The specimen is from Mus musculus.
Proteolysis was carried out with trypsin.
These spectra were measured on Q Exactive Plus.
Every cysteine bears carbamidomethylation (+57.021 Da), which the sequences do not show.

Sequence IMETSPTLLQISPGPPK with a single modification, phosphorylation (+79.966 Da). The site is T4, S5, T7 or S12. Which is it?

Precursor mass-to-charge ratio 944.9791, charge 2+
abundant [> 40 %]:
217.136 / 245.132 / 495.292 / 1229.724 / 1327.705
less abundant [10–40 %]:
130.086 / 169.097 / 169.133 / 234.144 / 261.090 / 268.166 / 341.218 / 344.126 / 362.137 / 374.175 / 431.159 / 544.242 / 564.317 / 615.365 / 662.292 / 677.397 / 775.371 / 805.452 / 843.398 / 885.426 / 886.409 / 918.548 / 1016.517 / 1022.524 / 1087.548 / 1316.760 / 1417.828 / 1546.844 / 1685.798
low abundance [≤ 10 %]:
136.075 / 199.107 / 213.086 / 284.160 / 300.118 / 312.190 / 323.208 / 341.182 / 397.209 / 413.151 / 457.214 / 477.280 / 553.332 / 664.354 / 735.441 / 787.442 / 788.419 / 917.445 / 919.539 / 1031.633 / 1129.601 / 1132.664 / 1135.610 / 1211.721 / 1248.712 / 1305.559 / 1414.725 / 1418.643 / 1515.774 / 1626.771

The site is S12, and the peptide is written IMETSPTLLQIS(+79.97)PGPPK. What is seen for y6 at 662.292, y7 at 775.371 and y9 at 1016.517 fits S12 and does not fit T7. Looking at y6 at 662.292, y9 at 1016.517 and y12 at 1327.705, the match is with S12, not with S5. Localization to S12 is in line with y6 at 662.292, y9 at 1016.517 and y12 at 1327.705; localization to T4 is not.

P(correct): 99%
Fragment matches: 130.086 -> y1-NH3 | 199.107 -> internal PT | 217.136 -> a2 | 245.132 -> b2 | 261.090 -> internal ME | 312.190 -> internal PTL | 323.208 -> y3-H2O | 341.218 -> y3 | 344.126 -> internal MET-H2O | 362.137 -> internal MET | 374.175 -> b3 | 457.214 -> b4-H2O | 495.292 -> y5 | 544.242 -> b5-H2O | 553.332 -> internal PTLLQ | 564.317 -> y6-H3PO4 | 615.365 -> y12-H3PO4^2 | 662.292 -> y6 | 664.354 -> y12^2 | 677.397 -> y7-H3PO4 | 775.371 -> y7 | 805.452 -> y8-H3PO4 | 885.426 -> y8-H2O | 886.409 -> y8-NH3 | 918.548 -> y9-H3PO4 | 1016.517 -> y9 | 1031.633 -> y10-H3PO4 | 1129.601 -> y10 | 1132.664 -> y11-H3PO4 | 1229.724 -> y12-H3PO4 | 1316.760 -> y13-H3PO4 | 1327.705 -> y12 | 1414.725 -> y13 | 1515.774 -> y14 | 1546.844 -> y15-H3PO4